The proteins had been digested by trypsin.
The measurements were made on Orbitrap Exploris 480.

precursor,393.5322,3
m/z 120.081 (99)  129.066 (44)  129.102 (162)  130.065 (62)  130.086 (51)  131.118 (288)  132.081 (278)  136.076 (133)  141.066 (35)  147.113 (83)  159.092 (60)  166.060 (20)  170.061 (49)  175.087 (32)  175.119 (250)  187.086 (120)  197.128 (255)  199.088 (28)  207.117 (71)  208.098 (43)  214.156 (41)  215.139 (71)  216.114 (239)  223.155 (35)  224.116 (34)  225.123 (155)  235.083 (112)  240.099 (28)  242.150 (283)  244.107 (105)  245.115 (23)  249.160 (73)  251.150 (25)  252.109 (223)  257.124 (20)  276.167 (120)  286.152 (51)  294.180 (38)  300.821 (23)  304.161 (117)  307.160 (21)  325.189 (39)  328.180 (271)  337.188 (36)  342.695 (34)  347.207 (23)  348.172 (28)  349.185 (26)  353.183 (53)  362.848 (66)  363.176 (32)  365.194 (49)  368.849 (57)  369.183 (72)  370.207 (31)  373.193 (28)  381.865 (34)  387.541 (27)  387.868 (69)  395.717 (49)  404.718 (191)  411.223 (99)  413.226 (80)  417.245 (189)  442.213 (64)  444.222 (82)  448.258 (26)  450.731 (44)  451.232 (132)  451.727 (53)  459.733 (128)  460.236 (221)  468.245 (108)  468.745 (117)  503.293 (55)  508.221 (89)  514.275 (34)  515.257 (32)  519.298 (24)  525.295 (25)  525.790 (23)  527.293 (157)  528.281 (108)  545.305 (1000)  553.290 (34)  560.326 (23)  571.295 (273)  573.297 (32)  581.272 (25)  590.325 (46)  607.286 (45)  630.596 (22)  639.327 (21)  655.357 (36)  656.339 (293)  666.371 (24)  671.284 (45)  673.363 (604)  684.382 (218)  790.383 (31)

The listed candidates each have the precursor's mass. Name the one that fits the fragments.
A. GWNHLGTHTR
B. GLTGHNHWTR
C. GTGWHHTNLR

GWNHLGTHTR, choice A. Matching b and y ions: 12 for A, 2 for B and 2 for C.

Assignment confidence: very high, 99%
Peak identities: 571.295 (y5), 175.119 (y1), 216.114 (a2), 684.382 (y6), 459.733 (y8-NH3++), 276.167 (y2), 468.745 (y8++ 13C), 468.245 (y8++), 244.107 (b2), 411.223 (y7++), 413.226 (y3), 207.117 (y3++), 159.092 (imm(W)), 286.152 (y5++), 342.695 (y6++), 514.275 (y4), 553.290 (y5-H2O), 666.371 (y6-H2O)